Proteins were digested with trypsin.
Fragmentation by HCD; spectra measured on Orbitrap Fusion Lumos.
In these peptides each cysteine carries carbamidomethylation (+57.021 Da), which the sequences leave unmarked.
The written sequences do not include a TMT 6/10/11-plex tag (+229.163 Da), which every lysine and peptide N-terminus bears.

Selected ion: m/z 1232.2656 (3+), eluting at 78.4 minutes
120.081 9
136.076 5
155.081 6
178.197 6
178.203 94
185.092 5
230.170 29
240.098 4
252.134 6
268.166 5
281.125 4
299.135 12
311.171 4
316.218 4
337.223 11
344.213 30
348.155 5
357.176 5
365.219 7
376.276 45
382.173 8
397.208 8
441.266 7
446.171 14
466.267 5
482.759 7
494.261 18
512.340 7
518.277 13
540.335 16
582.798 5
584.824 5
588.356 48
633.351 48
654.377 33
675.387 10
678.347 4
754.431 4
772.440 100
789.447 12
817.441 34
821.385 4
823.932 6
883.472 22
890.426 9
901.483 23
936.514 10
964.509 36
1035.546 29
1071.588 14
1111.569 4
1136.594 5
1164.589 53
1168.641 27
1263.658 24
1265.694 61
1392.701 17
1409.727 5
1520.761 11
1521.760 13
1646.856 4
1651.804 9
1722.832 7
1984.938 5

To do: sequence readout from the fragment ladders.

At charge 3+, a precursor m/z of 1232.2656 gives a neutral mass of 3693.775 Da.

y-ion series, C-terminus onward, starting at 19.018 (water plus a proton):
y1 376.276: +357.258 = K(+229.16)
y3 588.356: +212.080 = possibly D + P (order not shown)
y4 675.387: +87.031 = S
y5 772.440: +97.053 = P
y6 901.483: +129.043 = E
y8 1071.588: +170.105 = possibly A + V, or G + L/I (order not shown)
y9 1168.641: +97.053 = P
y10 1265.694: +97.053 = P
The gap from the last y ion to the whole peptide (MH+) is 2429.09, which corresponds to an unresolved gap

The b ladder begins at 1.007 (a proton) and is read from the N-terminus:
b1 344.213: +343.206 = N with the terminal +229.16
b2 441.266: +97.053 = P
b3 540.335: +99.069 = V
b4 654.377: +114.042 = N
b5 817.441: +163.064 = Y
b6 964.509: +147.068 = F
b7 1035.546: +71.037 = A
b8 1164.589: +129.043 = E
b9 1263.658: +99.069 = V
b10 1392.701: +129.043 = E
b11 1520.761: +128.060 = Q
b12 1651.804: +131.043 = M
b13 1722.832: +71.028 = A
b15 1984.938: +262.106 = possibly D + F (order not shown)

Given the precursor mass, the b ion at 1984.938 and the y ion at 1265.694 break bonds that are 445.16 apart: an unresolved gap

Together the steps give NPVNYFAEVEQMA<262.106><445.16>PP<170.105>EPS<212.080>K, with each open stretch written as its mass.

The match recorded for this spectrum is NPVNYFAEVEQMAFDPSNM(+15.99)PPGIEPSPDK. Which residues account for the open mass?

- FD: calculated 262.095, observed 262.106
- PSNM(+15.99): calculated 445.163, observed 445.16
- GI: calculated 170.106, observed 170.105
- PD: calculated 212.080, observed 212.080
The peptide's calculated mass is 3693.774 Da.

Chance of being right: 0.98
Ions assigned: 772.440 -> y5+, 1265.694 -> y10+, 1164.589 -> b8+, 633.351 -> y10++, 588.356 -> y3+, 376.276 -> y1+, 964.509 -> b6+, 817.441 -> b5+, 654.377 -> b4+, 344.213 -> b1+, 230.170 -> tag ion, 1035.546 -> b7+, 1168.641 -> y9+, 1263.658 -> b9+, 901.483 -> y6+, 883.472 -> y6-H2O+, 494.261 -> internal-PPGIE, 1392.701 -> b10+, 540.335 -> b3+, 446.171 -> internal-PSNM(+15.99), 1071.588 -> y8+, 1521.760 -> b11+ 13C, 299.135 -> internal-PSN, 789.447 -> a5+, 1520.761 -> b11+, 675.387 -> y4+, 936.514 -> a6+, 120.081 -> imm F, 1651.804 -> b12+, 397.208 -> internal-PGIE, 382.173 -> internal-YFA, 512.340 -> a3+, 441.266 -> b2+, 365.219 -> internal-PPGI, 1722.832 -> b13+, 155.081 -> internal-PG, 252.134 -> internal-PPG, 1984.938 -> b15+, 348.155 -> internal-FAE, 136.076 -> imm Y, 268.166 -> internal-PGI, 1136.594 -> a8+, 357.176 -> internal-VEQ, 584.824 -> y9++, 185.092 -> internal-PS, 311.171 -> internal-PVN, 1646.856 -> y14-CH4SO+, 281.125 -> internal-PSN-H2O, 316.218 -> a1+, 754.431 -> y5-H2O+